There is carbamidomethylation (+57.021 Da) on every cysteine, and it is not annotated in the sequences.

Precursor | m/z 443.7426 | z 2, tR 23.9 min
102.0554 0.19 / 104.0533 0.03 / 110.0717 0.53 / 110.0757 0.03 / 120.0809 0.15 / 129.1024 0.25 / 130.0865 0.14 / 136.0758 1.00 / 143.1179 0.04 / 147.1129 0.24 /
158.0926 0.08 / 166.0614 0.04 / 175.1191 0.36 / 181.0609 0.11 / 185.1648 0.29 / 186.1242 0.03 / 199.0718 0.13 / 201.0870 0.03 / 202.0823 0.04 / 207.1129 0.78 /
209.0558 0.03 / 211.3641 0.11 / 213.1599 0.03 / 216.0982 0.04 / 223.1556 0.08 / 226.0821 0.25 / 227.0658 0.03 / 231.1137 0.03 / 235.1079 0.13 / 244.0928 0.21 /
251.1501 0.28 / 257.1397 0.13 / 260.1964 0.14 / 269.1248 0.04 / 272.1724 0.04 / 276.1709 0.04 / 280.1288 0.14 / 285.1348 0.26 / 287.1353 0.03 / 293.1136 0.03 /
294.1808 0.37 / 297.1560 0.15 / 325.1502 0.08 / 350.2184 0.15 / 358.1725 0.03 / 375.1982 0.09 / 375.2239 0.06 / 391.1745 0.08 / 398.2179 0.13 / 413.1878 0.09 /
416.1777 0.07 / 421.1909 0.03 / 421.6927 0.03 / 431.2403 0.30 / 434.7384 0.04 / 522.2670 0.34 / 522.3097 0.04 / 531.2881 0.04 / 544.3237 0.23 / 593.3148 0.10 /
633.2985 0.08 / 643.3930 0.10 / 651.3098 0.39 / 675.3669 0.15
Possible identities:
  ENVLHFK (prob. 99%)
PTMs: none
Chemical formula: C41H63N11O11
Cleavages seen: 5 of 6
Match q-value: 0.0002
Source protein: Very-long-chain (3R)-3-hydroxyacyl-CoA dehydratase 3 (HACD3, Q9P035)
Residues: 37-43
Species: Homo sapiens
Neutral mass: 885.471 Da
Order taken from the database: E1-N2
Assignments:
102.06 a1
110.07 Imm-H
120.08 Imm-F
129.10 y1-H2O
130.09 y1-NH3
147.11 y1
216.10 a2
226.08 b2-H2O
227.07 b2-NH3
244.09 b2
276.17 y2-H2O
294.18 y2
297.16 b5^2
325.15 b3-H2O
350.22 VLH internal
398.22 LHF internal
431.24 y3
434.74 prec-H2O^2
544.32 y4
643.39 y5

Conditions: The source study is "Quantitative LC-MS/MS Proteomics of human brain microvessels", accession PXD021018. Sample from Homo sapiens. Recorded for this sample: material: brain microvessels; extract: tryptic peptides (FASP). Digestion: trypsin. Instrument used: Q Exactive HF. Fragmentation used: HCD.